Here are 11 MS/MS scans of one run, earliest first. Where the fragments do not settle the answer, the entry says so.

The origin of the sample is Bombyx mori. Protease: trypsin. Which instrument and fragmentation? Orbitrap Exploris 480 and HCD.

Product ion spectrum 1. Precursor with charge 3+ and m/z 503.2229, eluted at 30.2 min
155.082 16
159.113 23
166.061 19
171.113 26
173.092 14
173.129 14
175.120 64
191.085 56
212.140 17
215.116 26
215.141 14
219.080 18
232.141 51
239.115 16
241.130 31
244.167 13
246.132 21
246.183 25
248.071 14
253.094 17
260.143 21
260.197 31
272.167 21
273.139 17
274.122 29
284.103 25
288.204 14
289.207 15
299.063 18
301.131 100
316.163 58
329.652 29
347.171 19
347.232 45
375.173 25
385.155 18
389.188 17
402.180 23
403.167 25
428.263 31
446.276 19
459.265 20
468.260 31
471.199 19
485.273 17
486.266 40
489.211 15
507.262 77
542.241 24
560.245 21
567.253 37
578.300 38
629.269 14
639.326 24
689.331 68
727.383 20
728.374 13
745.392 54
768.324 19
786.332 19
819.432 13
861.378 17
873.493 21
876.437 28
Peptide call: YHTSASGDE[Dehydrated]AC[Carbamidomethyl]SLK
Estimated confidence: tentative
Could also be: YHTSASGD[Dehydrated]EAC[Carbamidomethyl]SLK [doubtful]
Positional isomers that this scan does not fully resolve.
Assigned peaks under the best match: 260.197 [y2], 273.139 [a2], 301.131 [b2], 347.232 [y3], 402.180 [b3], 471.199 [b4-H2O], 489.211 [b4], 507.262 [y4], 542.241 [b5-H2O], 560.245 [b5], 578.300 [y5], 629.269 [b6-H2O], 689.331 [y6], 861.378 [y8]

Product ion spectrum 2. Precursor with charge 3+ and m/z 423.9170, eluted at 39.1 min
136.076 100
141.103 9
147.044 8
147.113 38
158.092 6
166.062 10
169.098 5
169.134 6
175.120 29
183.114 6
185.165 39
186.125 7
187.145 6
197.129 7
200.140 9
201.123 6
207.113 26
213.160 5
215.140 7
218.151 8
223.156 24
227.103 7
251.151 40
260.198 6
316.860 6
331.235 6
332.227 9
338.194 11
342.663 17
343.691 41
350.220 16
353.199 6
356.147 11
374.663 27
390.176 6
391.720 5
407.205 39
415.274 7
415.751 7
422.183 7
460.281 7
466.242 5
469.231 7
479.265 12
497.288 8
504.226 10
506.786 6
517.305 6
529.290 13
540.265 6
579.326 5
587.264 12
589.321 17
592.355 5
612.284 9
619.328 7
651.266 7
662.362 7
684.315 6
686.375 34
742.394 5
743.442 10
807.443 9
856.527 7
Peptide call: VIHLTNLM[Oxidation]K[Carbamidomethyl]K
Estimated confidence: leaning
Assigned peaks: 147.113 [y1], 185.165 [a2], 213.160 [b2], 332.227 [y2], 350.220 [b3], 353.199 [y8(3+)], 479.265 [y3], 529.290 [y8(2+)], 592.355 [y4], 743.442 [y6-CH4SO], 807.443 [y6], 856.527 [y7-CH4SO]

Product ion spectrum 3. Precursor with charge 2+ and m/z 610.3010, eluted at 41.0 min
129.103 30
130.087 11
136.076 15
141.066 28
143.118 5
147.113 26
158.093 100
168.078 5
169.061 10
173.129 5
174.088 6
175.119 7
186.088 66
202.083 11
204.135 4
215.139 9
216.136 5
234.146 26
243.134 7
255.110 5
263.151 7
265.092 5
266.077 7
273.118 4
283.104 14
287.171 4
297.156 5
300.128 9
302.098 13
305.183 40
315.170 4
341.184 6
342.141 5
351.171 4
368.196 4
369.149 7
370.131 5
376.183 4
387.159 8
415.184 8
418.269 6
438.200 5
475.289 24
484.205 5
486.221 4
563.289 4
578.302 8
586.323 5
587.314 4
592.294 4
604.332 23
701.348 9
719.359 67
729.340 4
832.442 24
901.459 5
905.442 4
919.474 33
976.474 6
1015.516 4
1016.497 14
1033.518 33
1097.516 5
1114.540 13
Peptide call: NANSIDEGIASK via the M+1 peak
Estimated confidence: confident
PTMs: none | Formula: C49H83N15O21 | Explained intensity: 77% | Bonds covered: 10 of 11
Assigned peaks: 129.103 [y1-H2O], 130.087 [y1-NH3], 147.113 [y1], 158.093 [a2], 168.078 [b2-H2O], 169.061 [b2-NH3], 174.088 [int(NS-CO)], 186.088 [b2], 202.083 [int(NS)], 216.136 [y2-H2O], 234.146 [y2], 255.110 [int(ANS-H2O)], 273.118 [int(ANS)], 283.104 [b3-NH3], 287.171 [y3-H2O], 300.128 [b3], 302.098 [int(DEG)], 305.183 [y3], 369.149 [b4-H2O], 387.159 [b4], 415.184 [int(IDEG)], 418.269 [y4], 475.289 [y5], 586.323 [y6-H2O], 604.332 [y6], 701.348 [y7-H2O], 719.359 [y7], 832.442 [y8], 901.459 [y9-H2O], 919.474 [y9], 1015.516 [y10-H2O], 1016.497 [y10-NH3], 1033.518 [y10]

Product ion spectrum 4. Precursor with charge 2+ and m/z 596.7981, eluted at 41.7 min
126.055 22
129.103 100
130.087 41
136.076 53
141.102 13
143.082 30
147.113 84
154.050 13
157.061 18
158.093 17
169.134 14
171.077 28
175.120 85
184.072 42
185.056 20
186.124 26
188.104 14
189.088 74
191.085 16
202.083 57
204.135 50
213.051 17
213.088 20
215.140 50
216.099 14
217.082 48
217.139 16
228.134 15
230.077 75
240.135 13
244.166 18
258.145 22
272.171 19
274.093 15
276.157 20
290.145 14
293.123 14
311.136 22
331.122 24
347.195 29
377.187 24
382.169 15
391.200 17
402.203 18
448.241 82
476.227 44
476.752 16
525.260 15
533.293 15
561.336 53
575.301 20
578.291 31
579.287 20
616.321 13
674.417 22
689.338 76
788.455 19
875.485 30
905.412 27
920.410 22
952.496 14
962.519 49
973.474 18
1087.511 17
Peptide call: NDSSNIITAEK via the M+1 peak
Estimated confidence: confident
PTMs: none | Formula: C48H82N14O21 | Explained intensity: 34% | Bonds covered: 8 of 10 | Source protein: SEC7 domain-containing protein (A0A8R2LYC2) | Protein positions: 70-80 | Protein's organism: Bombyx mori
Assigned peaks: 129.103 [y1-H2O], 130.087 [y1-NH3], 147.113 [y1], 202.083 [a2], 213.051 [b2-NH3], 230.077 [b2], 258.145 [y2-H2O], 276.157 [y2], 347.195 [y3], 402.203 [int(SSNI)], 448.241 [y4], 674.417 [y6], 788.455 [y7], 875.485 [y8], 962.519 [y9]

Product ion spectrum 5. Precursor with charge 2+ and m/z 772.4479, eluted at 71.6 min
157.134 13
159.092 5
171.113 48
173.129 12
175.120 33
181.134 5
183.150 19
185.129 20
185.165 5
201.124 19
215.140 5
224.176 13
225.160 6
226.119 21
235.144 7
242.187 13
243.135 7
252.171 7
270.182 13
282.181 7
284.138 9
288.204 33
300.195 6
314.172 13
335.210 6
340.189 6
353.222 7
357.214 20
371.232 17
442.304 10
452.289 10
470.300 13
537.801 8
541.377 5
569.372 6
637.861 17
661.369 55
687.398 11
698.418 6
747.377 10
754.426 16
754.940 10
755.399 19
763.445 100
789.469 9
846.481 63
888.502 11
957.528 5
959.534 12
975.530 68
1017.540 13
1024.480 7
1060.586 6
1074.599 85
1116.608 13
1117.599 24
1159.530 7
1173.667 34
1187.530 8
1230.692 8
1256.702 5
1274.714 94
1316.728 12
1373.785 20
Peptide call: [Acetyl]-KVTVVEGKPFELR
Estimated confidence: fairly confident
PTMs: acetylation on the N-terminus | Formula: C71H118N18O20 | Precursor error: +2.8 ppm | Explained intensity: 70% | Bonds covered: 10 of 12
Assigned peaks: 171.113 [b1], 173.129 [int(VT-CO)], 175.120 [y1], 201.124 [int(VT)], 215.140 [int(EL-CO)], 242.187 [a2], 243.135 [int(EL)], 252.171 [b2-H2O], 270.182 [b2], 282.181 [int(VTV-H2O)], 288.204 [y2], 300.195 [int(VTV)], 353.222 [b3-H2O], 371.232 [b3], 442.304 [a4], 452.289 [b4-H2O], 470.300 [b4], 537.801 [y9(2+)], 541.377 [a5], 569.372 [b5], 637.861 [y11(2+)], 661.369 [y5], 687.398 [y12(2+)], 763.445 [p-H2O(2+)], 789.469 [y6], 846.481 [y7], 975.530 [y8], 1074.599 [y9], 1173.667 [y10], 1256.702 [b11], 1274.714 [y11], 1373.785 [y12]

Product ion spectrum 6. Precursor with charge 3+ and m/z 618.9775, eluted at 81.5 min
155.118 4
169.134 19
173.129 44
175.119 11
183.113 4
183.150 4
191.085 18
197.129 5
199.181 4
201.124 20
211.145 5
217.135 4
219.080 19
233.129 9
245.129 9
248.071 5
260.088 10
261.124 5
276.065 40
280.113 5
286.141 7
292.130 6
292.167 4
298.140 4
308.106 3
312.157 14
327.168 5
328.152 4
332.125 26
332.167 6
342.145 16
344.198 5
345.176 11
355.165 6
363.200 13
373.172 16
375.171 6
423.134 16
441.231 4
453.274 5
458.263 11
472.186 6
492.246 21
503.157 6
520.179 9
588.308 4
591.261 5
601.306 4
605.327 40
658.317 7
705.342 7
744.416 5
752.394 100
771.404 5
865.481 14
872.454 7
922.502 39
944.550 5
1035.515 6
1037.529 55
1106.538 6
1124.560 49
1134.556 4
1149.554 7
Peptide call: SMLLPYNYTIGHESTK via the M+1 peak
Estimated confidence: fairly confident
PTMs: none | Formula: C83H128N20O26S | Explained intensity: 10% | Bonds covered: 9 of 15
Assigned peaks: 191.085 [a2], 219.080 [b2], 332.167 [b3], 601.306 [y5], 658.317 [y6], 705.342 [y12(2+)], 771.404 [y7], 872.454 [y8], 1035.515 [y9], 1149.554 [y10]

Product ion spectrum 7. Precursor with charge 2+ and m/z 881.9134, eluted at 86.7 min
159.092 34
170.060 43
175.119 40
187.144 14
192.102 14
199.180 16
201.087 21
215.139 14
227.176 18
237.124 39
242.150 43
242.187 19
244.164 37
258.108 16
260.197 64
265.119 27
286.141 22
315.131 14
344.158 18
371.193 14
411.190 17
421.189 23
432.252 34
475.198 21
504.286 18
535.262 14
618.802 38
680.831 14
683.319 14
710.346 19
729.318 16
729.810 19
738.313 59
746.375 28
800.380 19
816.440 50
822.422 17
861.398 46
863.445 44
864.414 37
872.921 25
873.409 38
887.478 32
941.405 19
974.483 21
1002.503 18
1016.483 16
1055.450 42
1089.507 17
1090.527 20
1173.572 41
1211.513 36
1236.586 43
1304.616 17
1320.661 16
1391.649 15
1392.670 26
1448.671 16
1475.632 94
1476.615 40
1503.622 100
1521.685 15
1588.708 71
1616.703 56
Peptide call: EALGSMGNDAPLAC[Carbamidomethyl]LSR via the M+1 peak
Estimated confidence: fairly confident
PTMs: carbamidomethylation on C14 | Formula: C71H120N22O26S2 | Explained intensity: 15% | Bonds covered: 10 of 16
Assigned peaks: 175.119 [y1], 201.087 [b2], 371.193 [b4], 535.262 [y4], 816.440 [y7], 887.478 [y8], 1002.503 [y9], 1173.572 [y11], 1304.616 [y12], 1391.649 [y13], 1448.671 [y14]

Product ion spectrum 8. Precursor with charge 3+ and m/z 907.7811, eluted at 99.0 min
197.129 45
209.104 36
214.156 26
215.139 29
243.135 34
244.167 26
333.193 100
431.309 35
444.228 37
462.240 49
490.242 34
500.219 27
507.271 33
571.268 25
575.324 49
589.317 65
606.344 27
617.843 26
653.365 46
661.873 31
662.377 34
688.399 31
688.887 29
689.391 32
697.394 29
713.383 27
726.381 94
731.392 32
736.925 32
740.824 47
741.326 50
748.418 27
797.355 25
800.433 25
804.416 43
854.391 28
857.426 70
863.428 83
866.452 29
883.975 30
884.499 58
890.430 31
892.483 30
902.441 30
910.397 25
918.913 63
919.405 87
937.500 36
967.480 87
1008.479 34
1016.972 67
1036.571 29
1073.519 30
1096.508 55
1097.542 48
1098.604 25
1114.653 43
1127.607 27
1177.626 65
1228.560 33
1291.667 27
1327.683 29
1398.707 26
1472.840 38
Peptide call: FGVYHSLYEWFNPIYEEDKRK via the M+1 peak
Estimated confidence: fairly confident
PTMs: none | Formula: C130H178N30O35 | Explained intensity: 15% | Bonds covered: 6 of 20 | Source protein: Putative alpha-L-fucosidase (BmFucA, A0A8D5Y487) | Protein positions: 175-195 | Protein's organism: Bombyx mori
Assigned peaks: 431.309 [y3], 589.317 [y9(2+)], 804.416 [b7], 967.480 [b8], 1096.508 [b9], 1177.626 [y9], 1291.667 [y10]

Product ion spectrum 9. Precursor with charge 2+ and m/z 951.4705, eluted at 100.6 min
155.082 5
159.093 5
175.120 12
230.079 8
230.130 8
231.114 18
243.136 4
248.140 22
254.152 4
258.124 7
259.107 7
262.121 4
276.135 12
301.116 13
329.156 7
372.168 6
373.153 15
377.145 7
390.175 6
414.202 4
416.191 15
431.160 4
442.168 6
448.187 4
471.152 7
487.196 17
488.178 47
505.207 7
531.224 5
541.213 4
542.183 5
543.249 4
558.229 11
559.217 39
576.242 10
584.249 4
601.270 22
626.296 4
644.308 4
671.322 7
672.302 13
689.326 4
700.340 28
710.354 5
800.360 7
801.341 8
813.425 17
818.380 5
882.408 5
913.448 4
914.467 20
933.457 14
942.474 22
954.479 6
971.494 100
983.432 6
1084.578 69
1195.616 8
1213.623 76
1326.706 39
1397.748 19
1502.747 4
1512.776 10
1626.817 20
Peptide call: QFNDALELGTIVNASGD[Dehydrated]R
Estimated confidence: fairly confident
PTMs: dehydration on D17 | Formula: C81H128N24O29 | Precursor error: -0.8 ppm | Explained intensity: 87% | Bonds covered: 14 of 17
Assigned peaks: 175.120 [y1], 230.079 [int(ND)], 243.136 [int(LE)], 248.140 [a2], 258.124 [b2-H2O], 259.107 [b2-NH3], 262.121 [int(FN)], 276.135 [b2], 301.116 [int(NDA)], 329.156 [y3], 372.168 [b3-H2O], 373.153 [b3-NH3], 377.145 [int(FND)], 390.175 [b3], 414.202 [int(NDAL)], 416.191 [y4], 448.187 [int(FNDA)], 487.196 [b4-H2O], 488.178 [b4-NH3], 505.207 [b4], 558.229 [b5-H2O], 559.217 [b5-NH3], 576.242 [b5], 584.249 [y6-NH3], 601.270 [y6], 671.322 [b6-H2O], 672.302 [b6-NH3], 689.326 [b6], 700.340 [y7], 800.360 [b7-H2O], 801.341 [b7-NH3], 813.425 [y8], 818.380 [b7], 913.448 [b8-H2O], 914.467 [y9], 942.474 [p-H2O(2+)], 954.479 [y10-NH3], 971.494 [y10], 1084.578 [y11], 1195.616 [y12-H2O], 1213.623 [y12], 1326.706 [y13], 1397.748 [y14], 1512.776 [y15], 1626.817 [y16]

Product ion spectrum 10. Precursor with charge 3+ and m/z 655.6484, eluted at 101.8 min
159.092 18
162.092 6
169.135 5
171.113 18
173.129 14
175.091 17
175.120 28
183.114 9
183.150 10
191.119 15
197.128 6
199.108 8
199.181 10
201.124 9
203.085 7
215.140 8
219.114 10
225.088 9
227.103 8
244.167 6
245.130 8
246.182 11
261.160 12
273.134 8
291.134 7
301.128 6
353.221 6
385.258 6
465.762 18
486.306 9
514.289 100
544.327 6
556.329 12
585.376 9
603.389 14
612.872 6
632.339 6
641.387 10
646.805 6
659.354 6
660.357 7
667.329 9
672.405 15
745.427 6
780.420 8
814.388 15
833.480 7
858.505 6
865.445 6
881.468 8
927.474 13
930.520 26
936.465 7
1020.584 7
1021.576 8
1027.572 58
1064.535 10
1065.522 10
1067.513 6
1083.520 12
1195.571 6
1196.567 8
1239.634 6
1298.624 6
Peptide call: FANWFAYHLSNFQYR via the M+1 peak
Estimated confidence: fairly confident
PTMs: none | Formula: C96H122N24O22 | Explained intensity: 15% | Bonds covered: 6 of 14 | Source protein: Nuclear cap-binding protein subunit 1 (A0A8R1WIY8) | Protein positions: 415-429 | Protein's organism: Bombyx mori
Assigned peaks: 159.092 [imm W], 175.120 [y1], 191.119 [a2], 219.114 [b2], 814.388 [y6], 927.474 [y7], 1064.535 [y8], 1298.624 [y10]

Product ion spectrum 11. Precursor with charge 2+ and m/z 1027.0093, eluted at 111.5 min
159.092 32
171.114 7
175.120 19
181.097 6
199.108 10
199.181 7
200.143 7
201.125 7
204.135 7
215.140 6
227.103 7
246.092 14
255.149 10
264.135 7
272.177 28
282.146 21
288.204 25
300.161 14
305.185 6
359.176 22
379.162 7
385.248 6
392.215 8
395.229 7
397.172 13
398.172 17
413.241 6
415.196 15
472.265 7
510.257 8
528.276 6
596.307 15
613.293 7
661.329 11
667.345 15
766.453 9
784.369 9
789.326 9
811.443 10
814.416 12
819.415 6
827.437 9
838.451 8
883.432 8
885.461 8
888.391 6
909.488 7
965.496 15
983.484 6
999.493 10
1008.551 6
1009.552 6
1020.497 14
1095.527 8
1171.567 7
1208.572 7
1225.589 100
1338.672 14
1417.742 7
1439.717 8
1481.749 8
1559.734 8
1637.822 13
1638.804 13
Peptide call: WLDPTTLPENAFAGFSTGK via the M+1 peak
Estimated confidence: confident
PTMs: none | Formula: C95H138N22O29 | Explained intensity: 49% | Bonds covered: 12 of 18 | Source protein: Cytochrome P450 (A0A8R2R3W1) | Protein positions: 424-442 | Protein's organism: Bombyx mori
Assigned peaks: 159.092 [imm W], 171.114 [int(PT-CO)], 181.097 [int(PT-H2O)], 199.108 [int(PT)], 204.135 [y2], 215.140 [int(TL)], 227.103 [int(PE)], 272.177 [a2], 305.185 [y3], 392.215 [y4], 413.241 [int(PTTL)], 415.196 [b3], 596.307 [y6], 613.293 [b5], 661.329 [y13-NH3(2+)], 667.345 [y7], 814.416 [y8], 819.415 [y16(2+)], 827.437 [b7], 885.461 [y9], 999.493 [y10], 1208.572 [y12-NH3], 1225.589 [y12], 1338.672 [y13], 1439.717 [y14], 1637.822 [y16]